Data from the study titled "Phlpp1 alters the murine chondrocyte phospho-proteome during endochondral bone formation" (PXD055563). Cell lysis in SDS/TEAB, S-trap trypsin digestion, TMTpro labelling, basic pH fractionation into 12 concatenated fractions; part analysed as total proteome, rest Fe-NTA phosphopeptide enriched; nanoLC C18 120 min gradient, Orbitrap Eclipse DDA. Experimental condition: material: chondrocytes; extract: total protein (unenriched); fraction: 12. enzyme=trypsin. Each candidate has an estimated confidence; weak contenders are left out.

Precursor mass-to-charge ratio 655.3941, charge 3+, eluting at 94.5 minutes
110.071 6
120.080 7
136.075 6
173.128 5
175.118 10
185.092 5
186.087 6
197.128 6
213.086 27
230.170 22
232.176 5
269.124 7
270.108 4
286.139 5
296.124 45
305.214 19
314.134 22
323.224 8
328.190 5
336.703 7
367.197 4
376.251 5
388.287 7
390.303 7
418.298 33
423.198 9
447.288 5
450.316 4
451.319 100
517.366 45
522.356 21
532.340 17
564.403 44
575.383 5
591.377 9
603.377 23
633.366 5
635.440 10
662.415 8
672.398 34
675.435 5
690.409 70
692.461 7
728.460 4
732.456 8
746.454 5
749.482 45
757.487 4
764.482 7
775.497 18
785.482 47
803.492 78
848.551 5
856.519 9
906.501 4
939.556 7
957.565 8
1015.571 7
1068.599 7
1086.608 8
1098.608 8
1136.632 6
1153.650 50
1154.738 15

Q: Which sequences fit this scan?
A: [TMTpro]-LNASLPDTVGQLK[TMTpro], 0.99

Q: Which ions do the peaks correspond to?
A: 185.092 -> PD-CO internal, 186.087 -> NA internal, 213.086 -> PD internal, 296.124 -> PDT-H2O internal, 305.214 -> intact tag, 314.134 -> PDT internal, 390.303 -> a_1, 418.298 -> b_1, 451.319 -> y_1, 532.340 -> b_2, 564.403 -> y_2, 575.383 -> a_3, 603.377 -> b_3, 662.415 -> a_4, 672.398 -> b_4-H2O, 675.435 -> y_3-NH3, 690.409 -> b_4, 692.461 -> y_3, 732.456 -> y_4-NH3, 749.482 -> y_4, 775.497 -> a_5, 785.482 -> b_5-H2O, 803.492 -> b_5, 848.551 -> y_5, 1015.571 -> b_7, 1098.608 -> b_8-H2O

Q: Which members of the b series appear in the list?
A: b1, b2, b3, b4, b5 and b7.

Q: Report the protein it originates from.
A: Ubiquitin domain-containing protein 1 (Ubtd1, Q91WB7), residues 163 to 175.

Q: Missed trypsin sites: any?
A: There are none.